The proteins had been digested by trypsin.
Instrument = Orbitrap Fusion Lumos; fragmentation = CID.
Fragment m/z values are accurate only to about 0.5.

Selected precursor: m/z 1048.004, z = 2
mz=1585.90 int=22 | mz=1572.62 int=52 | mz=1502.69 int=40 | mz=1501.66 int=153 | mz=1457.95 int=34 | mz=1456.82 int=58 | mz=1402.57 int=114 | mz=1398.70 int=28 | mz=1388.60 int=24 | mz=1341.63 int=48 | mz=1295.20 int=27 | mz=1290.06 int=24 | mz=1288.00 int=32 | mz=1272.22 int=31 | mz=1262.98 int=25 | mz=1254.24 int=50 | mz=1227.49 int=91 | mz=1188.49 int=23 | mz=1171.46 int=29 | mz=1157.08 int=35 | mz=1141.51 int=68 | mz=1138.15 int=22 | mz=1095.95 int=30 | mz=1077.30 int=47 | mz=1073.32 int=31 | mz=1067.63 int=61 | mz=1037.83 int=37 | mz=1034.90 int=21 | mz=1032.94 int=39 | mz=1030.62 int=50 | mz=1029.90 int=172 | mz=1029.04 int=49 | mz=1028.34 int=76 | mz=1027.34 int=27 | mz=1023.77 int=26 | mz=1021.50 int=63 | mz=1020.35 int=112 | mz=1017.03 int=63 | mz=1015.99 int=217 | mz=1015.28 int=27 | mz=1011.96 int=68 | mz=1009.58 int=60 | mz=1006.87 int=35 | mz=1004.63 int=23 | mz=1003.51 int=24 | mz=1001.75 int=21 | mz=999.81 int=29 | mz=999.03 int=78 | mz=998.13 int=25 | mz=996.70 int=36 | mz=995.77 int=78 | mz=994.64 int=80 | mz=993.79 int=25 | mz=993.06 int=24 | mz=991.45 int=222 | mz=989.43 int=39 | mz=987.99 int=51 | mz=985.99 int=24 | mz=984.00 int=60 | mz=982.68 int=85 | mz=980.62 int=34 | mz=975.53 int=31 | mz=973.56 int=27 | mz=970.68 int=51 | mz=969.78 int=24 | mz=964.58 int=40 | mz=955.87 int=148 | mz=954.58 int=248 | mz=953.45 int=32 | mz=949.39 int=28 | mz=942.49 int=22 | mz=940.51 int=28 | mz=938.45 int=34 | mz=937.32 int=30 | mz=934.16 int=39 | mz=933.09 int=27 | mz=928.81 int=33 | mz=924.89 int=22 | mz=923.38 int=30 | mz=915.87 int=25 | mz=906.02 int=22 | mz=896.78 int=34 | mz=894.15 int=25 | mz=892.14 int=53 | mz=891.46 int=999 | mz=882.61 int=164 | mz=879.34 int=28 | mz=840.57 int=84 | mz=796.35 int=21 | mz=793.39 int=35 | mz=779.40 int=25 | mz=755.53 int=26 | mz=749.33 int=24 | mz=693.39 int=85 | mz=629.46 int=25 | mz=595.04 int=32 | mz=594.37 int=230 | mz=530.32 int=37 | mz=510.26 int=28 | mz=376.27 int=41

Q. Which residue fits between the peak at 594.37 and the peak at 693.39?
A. Difference 99.02, in line with valine (V) (residue mass 99.07).

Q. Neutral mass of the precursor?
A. Take the m/z, subtract 1.00728, multiply what remains by 2, and you get 2093.993 Da.

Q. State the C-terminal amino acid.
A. Lysine, written K.

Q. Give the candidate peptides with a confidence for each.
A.
#1 (+42.01)-AAEPVEDNC(+57.02)INFVAM(+15.99)K(+229.16) [99%]

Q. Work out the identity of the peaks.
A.
376.27 → y1
510.26 → b5
594.37 → y3
693.39 → y4
840.57 → y5
882.61 → y13-H2O^2+
891.46 → y13^2+
954.58 → y6
955.87 → y14^2+
982.68 → y15-H2O^2+
991.45 → y15^2+
1028.34 → b9
1067.63 → y7
1141.51 → b10
1227.49 → a11 or y8
1341.63 → y9
1402.57 → b12
1456.82 → y10
1457.95 → y10 13C
1501.66 → b13
1502.69 → b13 13C
1572.62 → b14